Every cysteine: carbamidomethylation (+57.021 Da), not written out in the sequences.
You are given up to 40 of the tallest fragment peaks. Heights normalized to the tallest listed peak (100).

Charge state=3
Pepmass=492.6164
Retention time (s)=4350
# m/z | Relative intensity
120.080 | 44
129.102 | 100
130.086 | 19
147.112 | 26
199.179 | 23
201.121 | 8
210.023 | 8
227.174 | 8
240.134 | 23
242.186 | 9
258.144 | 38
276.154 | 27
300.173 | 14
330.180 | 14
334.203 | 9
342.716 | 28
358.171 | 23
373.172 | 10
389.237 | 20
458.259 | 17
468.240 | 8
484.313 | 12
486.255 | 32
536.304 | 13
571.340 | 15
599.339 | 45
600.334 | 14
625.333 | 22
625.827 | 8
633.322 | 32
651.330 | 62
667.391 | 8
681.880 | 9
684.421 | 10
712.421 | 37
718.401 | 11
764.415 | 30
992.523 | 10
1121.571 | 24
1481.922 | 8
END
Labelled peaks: 129.102 (y1-H2O); 651.330 (y5); 599.339 (b5); 120.080 (immonium F); 258.144 (y2-H2O); 712.421 (b6); 486.255 (int(LKED)); 633.322 (y5-H2O); 764.415 (y6); 276.154 (y2); 147.112 (y1); 1121.571 (y9); 199.179 (a2); 625.333 (y10²⁺); 389.237 (y3); 130.086 (y1-NH3); 571.340 (a5); 300.173 (b5²⁺); 600.334 (b5 isotope); 536.304 (y4); 484.313 (b4); 992.523 (y8); 373.172 (int(KED)); 684.421 (a6); 242.186 (int(LK)); 681.880 (y11²⁺); 227.174 (b2); 625.827 (y10²⁺ isotope)
Possible peptides:
1. ILKEDILS(fo)FLEK [0.90]
Mass error: -0.6 ppm | Matched intensity: 81% | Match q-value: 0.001 | Protein: Lipoamide acyltransferase component of branched-chain alpha-keto acid dehydrogenase complex, mitochondrial (Dbt, P53395) | Order taken from the database: none

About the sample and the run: The study covers Mus musculus and Rattus norvegicus. The study characterises the subunit composition and interactomes of native TRPC channel complexes in rodent brain by affinity purification of solubilised plasma membrane fractions with TRPC isoform-specific antibodies, followed by LC-MS/MS. Purifications from rat and mouse brain use different detergents, and purifications from TRPC knockout mouse brains serve as specificity controls. Sample details: material: brain plasma membrane-enriched fraction; genotype: TRPC1 knockout; treatment: affinity purification with anti-TRPC1 antibodies (1A+1B); extract: solubilised in ComplexioLyte CL-91. The digestion used trypsin.